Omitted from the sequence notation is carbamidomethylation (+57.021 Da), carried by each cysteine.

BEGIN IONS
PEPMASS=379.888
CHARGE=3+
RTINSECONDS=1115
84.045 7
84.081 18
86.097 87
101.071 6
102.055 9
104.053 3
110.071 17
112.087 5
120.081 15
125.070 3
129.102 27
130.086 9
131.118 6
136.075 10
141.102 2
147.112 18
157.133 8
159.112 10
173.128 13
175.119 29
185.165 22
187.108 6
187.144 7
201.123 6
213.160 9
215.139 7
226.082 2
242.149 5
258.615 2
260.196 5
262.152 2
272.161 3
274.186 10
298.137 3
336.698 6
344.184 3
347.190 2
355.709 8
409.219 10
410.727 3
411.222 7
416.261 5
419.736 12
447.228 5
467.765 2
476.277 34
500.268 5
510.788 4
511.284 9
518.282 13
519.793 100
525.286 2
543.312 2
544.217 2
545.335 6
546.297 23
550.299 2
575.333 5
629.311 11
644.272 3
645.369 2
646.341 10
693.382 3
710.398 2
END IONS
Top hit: VSIQHELRR
How sure: 0.99
Next best: nothing close
Modifications: none
Molecular formula: C48H84N18O14
Theoretical neutral mass: 1136.6414 Da
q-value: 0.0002
Taxon: Nasonia vitripennis
Observed mass: 1136.642 Da
Assignments:
| m/z | ion |
|---|---|
| 519.79 | y8 2+ |
| 86.10 | L/I immonium |
| 476.28 | y7 2+ |
| 175.12 | y1 |
| 110.07 | H immonium |
| 173.13 | internal SI-CO |
| 419.74 | y6 2+ |
| 159.11 | a2 |
| 102.06 | E immonium |
| 511.28 | y8-NH3 2+ |
| 355.71 | y5 2+ |
| 84.05 | E-H2O immonium |
| 411.22 | b4-NH3 |
| 187.11 | b2 |
| 201.12 | internal SI |
| 101.07 | Q immonium |
| 242.15 | internal IQ |
| 112.09 | R-NH3 immonium |
| 510.79 | y8-H2O 2+ |
| 693.38 | y5-NH3 |
| 410.73 | y6-H2O 2+ |
| 347.19 | y5-NH3 2+ |
| 467.77 | y7-NH3 2+ |

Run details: The analysed material came from Nasonia vitripennis. Digestion: trypsin. Mass spectrometer: Q Exactive HF.